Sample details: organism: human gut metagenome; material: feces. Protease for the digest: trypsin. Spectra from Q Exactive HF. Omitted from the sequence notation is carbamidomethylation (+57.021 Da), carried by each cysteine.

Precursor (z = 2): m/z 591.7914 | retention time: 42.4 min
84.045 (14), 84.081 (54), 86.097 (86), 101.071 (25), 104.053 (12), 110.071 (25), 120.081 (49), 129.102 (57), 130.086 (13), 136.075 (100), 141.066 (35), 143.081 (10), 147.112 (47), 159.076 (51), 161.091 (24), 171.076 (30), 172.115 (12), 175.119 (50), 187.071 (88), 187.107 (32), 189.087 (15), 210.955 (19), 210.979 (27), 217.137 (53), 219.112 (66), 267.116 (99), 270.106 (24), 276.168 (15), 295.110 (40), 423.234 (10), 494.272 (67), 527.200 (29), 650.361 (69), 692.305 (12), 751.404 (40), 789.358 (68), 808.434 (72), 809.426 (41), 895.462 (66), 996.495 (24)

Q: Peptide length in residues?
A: 12 amino acid residues.

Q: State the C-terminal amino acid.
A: Arginine, written R.

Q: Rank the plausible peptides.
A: GETSGTGVAFTR [confident, 99%]

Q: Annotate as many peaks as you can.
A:
mz,ion
187.07,b2
808.43,y8
650.36,y6
494.27,y4
895.46,y9
159.08,a2
175.12,y1
120.08,imm F
809.43,y8 13C
751.40,y7
270.11,b3-18
276.17,y2
84.05,imm E-18
423.23,y3

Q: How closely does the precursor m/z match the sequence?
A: theoretical_mz=591.7911; error=+0.5 ppm.

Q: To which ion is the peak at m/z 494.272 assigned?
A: The peak at m/z 494.272 is assigned to y4, which represents the last 4 residues (AFTR), charge 1+.